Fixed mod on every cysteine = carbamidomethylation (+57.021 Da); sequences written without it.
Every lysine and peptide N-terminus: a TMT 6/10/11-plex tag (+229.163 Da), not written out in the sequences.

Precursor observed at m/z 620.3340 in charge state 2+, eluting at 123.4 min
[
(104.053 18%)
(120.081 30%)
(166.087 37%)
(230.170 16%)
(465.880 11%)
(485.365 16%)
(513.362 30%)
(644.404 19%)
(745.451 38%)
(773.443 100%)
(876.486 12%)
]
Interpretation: LGLMEMVAF (firm)
PTMs: only the fixed ones | Chemical formula: C54[13C]4H95N10[15N]O14S2 | Mass error: -5.8 ppm | Intensity explained: 93% | Bond coverage: 4 of 8 | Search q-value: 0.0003 | Source protein: Glycerol-3-phosphate dehydrogenase [NAD(+)] (gpd1c, Q7T3H5) | Species: Danio rerio | Measured neutral mass: 1238.653 Da
Explained peaks: 104.053 imm M, 120.081 imm F, 166.087 y1, 230.170 whole tag, 485.365 a3, 513.362 b3, 644.404 b4, 745.451 a5, 773.443 b5

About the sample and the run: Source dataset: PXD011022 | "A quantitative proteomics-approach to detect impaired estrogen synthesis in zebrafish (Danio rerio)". This one is from Danio rerio. Recorded for this sample: material: liver; time: 21 days exposure. Digestion of the proteins employed trypsin. Run on Q Exactive.